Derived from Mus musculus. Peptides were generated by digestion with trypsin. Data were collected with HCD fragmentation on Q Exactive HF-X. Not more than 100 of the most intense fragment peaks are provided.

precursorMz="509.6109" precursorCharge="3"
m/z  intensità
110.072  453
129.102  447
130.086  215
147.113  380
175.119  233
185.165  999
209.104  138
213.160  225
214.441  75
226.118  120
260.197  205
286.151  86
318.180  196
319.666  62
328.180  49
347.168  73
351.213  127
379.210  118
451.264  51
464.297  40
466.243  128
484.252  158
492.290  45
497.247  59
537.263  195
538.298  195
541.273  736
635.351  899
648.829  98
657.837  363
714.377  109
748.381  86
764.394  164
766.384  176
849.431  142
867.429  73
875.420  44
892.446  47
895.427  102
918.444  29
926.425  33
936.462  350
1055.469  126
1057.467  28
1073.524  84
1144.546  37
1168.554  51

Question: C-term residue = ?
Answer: Lysine, written K.

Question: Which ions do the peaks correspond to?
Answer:
147.11: y1 +K
260.20: y2 +I
748.38: y7
849.43: y8 +T
936.46: y9 +S
1073.52: y10 +H
537.26: y10²⁺
657.84: y13²⁺ +GLA
714.38: y14²⁺ +L
213.16: b2 +VL
129.10: y1-H2O
130.09: y1-NH3
918.44: y9-H2O
648.83: y13-H2O²⁺
185.17: a2
209.10: int(AH)
379.21: int(GLAH)
110.07: Imm-H

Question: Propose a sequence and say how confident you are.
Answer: VLGLAHSTSGSQEIK (99%)
Looks chimeric with: REPTGPQEPSYLR, 3+, precursor 510.60. Ions: y1 175.12, b2 286.15, y3 451.26, b4 484.25, y4 538.30, b5 541.27, y5 635.35, y6 764.39, b7 766.38, y7 892.45, b8 895.43